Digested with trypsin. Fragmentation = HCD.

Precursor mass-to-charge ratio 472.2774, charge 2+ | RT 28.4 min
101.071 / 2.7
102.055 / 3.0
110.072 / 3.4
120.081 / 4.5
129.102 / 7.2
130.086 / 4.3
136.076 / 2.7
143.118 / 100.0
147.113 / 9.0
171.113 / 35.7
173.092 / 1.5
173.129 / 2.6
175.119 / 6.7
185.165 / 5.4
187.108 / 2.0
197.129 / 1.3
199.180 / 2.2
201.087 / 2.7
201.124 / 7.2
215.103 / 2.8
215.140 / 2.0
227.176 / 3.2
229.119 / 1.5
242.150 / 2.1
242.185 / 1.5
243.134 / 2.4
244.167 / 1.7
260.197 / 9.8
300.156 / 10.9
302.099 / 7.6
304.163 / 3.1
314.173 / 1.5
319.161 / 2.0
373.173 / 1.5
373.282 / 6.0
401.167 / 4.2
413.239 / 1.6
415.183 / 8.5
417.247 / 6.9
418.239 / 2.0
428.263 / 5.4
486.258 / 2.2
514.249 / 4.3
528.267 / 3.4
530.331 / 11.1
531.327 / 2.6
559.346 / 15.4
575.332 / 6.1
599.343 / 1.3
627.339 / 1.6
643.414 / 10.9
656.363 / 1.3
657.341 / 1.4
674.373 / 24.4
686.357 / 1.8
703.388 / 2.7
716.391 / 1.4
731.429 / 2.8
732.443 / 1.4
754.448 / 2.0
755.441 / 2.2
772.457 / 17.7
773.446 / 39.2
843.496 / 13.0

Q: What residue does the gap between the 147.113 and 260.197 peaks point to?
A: Between the peaks lies a gap of 113.084, matching leucine or isoleucine (L/I), for which the residue mass is 113.084.

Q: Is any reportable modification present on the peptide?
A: No modification to report.

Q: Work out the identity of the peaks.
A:
  147.11 y1
  260.20 y2
  373.28 y3
  559.35 y5
  674.37 y6
  773.45 y7
  171.11 b2
  129.10 y1-H2O
  130.09 y1-NH3
  656.36 y6-H2O
  657.34 y6-NH3
  143.12 a2
  242.19 a3
  187.11 internal VD-CO
  199.18 internal LL-CO
  215.10 internal VD
  215.14 internal EL-CO
  227.18 internal LL
  243.13 internal EL
  300.16 internal GEL
  302.10 internal DGE
  401.17 internal VDGE
  413.24 internal GELL
  415.18 internal DGEL
  102.06 E immonium

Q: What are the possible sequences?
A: GIVDGELLK
Confidence in the match: secure, 99%

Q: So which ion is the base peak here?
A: The identity of the m/z 143.118 peak is a2: the first 2 residues (GI), charge 1+, minus CO.